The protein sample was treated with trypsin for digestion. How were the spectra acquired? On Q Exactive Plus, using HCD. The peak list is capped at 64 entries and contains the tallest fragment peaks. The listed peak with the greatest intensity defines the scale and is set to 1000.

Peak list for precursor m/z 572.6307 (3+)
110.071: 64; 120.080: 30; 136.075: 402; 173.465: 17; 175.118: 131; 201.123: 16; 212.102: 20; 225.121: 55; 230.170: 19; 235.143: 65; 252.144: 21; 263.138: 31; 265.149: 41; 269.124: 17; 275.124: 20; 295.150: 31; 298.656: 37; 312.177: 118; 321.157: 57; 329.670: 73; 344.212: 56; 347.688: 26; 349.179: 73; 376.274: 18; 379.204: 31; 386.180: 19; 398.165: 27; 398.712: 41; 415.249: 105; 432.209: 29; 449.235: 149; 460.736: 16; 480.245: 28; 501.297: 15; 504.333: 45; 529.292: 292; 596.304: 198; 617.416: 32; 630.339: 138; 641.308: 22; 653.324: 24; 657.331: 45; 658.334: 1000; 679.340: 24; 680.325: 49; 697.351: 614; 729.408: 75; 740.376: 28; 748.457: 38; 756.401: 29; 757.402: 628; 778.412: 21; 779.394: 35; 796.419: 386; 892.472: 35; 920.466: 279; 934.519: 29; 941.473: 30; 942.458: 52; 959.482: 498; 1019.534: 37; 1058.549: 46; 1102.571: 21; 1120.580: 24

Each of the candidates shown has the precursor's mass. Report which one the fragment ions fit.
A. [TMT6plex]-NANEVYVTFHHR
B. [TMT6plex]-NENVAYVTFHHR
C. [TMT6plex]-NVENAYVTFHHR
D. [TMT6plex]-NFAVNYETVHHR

A, namely [TMT6plex]-NANEVYVTFHHR. b and y ions matched to peaks: 21 for A, 17 for B, 17 for C and 6 for D.

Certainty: very high
Peaks accounted for:
* 658.334 = b4
* 757.402 = b5
* 697.351 = y5
* 959.482 = y7
* 136.075 = imm. Y
* 796.419 = y6
* 529.292 = b3
* 920.466 = b6
* 596.304 = y4
* 449.235 = y3
* 630.339 = a4
* 175.118 = y1
* 312.177 = y2
* 415.249 = b2
* 729.408 = a5
* 349.179 = y5 2+
* 235.143 = internal VY-CO
* 110.071 = imm. H
* 344.212 = b1
* 225.121 = y3 2+
* 942.458 = y7-NH3
* 680.325 = y5-NH3
* 1058.549 = y8
* 398.712 = y6 2+
* 1019.534 = b7
* 298.656 = y4 2+
* 779.394 = y6-NH3
* 892.472 = a6
* 295.150 = y2-NH3
* 263.138 = internal VY
* 120.080 = imm. F
* 941.473 = y7-H2O
* 432.209 = y3-NH3
* 480.245 = y7 2+
* 740.376 = b5-NH3
* 679.340 = y5-H2O
* 1120.580 = b8
* 641.308 = b4-NH3
* 1102.571 = b8-H2O
* 778.412 = y6-H2O
* 275.124 = internal HH
* 386.180 = internal TFH
* 230.170 = cleaved tag
* 201.123 = internal VT
* 501.297 = a3